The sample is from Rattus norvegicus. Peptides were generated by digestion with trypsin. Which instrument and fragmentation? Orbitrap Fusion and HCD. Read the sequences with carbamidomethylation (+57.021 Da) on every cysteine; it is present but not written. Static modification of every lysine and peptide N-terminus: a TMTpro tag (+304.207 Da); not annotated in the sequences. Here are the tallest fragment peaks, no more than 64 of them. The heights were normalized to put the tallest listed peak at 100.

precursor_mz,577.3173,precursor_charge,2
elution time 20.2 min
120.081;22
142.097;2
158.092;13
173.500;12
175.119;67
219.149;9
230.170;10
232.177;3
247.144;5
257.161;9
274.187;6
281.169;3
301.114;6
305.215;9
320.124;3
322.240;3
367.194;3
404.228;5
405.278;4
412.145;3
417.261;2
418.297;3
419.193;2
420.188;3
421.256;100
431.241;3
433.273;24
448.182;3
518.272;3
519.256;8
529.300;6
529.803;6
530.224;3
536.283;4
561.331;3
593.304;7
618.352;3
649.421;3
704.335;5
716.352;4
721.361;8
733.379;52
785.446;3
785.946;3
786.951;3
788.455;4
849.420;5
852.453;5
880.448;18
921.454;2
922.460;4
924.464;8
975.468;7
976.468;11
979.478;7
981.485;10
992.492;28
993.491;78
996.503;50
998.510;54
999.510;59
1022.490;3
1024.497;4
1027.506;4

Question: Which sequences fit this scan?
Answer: QQGDFVR
Reliability: 0.99

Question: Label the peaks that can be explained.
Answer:
immonium F	120.081
y_1-NH3	158.092
y_1	175.119
int. FV-CO	219.149
int. FV	247.144
y_2-NH3	257.161
y_2	274.187
int. QGD	301.114
intact tag	305.215
int. GDF	320.124
y_3-NH3	404.228
a_1	405.278
int. GDFV	419.193
y_3	421.256
b_1	433.273
int. QGDF	448.182
y_4-H2O	518.272
y_4-NH3	519.256
y_4	536.283
b_2	561.331
y_5	593.304
b_3	618.352
y_6-NH3	704.335
b_4-NH3	716.352
y_6	721.361
b_4	733.379
a_5	852.453
b_5	880.448

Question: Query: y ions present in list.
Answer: y1, y2, y3, y4, y5 and y6.

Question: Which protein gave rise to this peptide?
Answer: Glycine--tRNA ligase (Gars1, Q5I0G4), residues 62 to 68.